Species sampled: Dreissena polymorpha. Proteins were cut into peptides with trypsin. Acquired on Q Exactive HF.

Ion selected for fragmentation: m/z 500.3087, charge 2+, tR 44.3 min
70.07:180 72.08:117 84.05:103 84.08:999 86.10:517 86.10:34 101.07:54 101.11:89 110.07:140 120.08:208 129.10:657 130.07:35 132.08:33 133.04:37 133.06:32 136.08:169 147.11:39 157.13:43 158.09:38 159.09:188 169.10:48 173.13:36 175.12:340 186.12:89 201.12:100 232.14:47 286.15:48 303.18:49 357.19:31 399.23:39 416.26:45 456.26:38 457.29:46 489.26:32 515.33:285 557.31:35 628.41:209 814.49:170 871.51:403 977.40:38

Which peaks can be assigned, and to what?
y1 at 175.12, y2 at 303.18, y3 at 416.26, y4 at 515.33, y5 at 628.41, y6 at 814.49, y7 at 871.51, b2 at 186.12, y1-17 at 158.09, y2-17 at 286.15, y3-17 at 399.23, b2-17 at 169.10, a1 at 101.11, internal-GWI at 357.19, internal-GWIV at 456.26, imm. V at 72.08, imm. Q-17 at 84.05, imm. K-17 at 84.08, imm. L/I at 86.10, imm. Q at 101.07, imm. W at 159.09

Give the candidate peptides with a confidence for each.
KGWIVIQR, very high, 99%

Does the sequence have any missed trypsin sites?
The peptide has 1, after K1.

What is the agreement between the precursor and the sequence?
The calculated value is m/z 500.3085, and the resulting error is +0.3 ppm.

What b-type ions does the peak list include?
b2.

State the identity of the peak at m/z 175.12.
mz=175.12; ion=y1; description=the last residue (R), charge 1+